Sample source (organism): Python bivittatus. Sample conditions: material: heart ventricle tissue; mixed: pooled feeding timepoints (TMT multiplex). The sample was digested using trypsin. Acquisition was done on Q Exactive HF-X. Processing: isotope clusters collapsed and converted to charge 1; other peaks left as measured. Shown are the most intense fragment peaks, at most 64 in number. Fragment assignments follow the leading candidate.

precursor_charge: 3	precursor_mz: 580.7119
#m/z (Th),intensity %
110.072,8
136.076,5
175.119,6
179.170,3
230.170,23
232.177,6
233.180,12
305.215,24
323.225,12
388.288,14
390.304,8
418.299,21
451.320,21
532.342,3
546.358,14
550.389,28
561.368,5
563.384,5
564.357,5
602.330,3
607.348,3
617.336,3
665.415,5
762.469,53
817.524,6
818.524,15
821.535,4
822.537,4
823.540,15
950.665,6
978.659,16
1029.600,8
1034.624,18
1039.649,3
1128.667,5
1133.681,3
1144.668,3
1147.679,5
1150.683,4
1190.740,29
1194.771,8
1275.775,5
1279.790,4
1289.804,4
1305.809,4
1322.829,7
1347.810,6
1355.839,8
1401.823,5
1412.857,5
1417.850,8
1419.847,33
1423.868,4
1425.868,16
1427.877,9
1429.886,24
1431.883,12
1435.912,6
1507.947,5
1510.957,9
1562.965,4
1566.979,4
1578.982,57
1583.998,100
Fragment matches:
y1+ 451.320
y2+ 550.389
y3+ 665.415
y4+ 762.469
y5+ 1194.771
y6+ 1322.829
b1+ 418.299
b2+ 546.358
b3+ 978.659
b5+ 1190.740
b6+ 1289.804
y6-NH3+ 1305.809
a1+ 390.304
a3+ 950.665
tag ion 305.215
Possible identities:
1. (+304.21)-LQK(+304.21)PDVK(+304.21): 0.99
Theoretical neutral mass: 1739.1127 Da
Precursor error: +0.7 ppm
Matched intensity: 32%
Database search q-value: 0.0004
Protein match: Ribosome quality control complex subunit NEMF (NEMF, A0A9F2KWQ3)
Protein positions: 41-47
Observed mass: 1739.114 Da
Order not fixed by the main ion series: none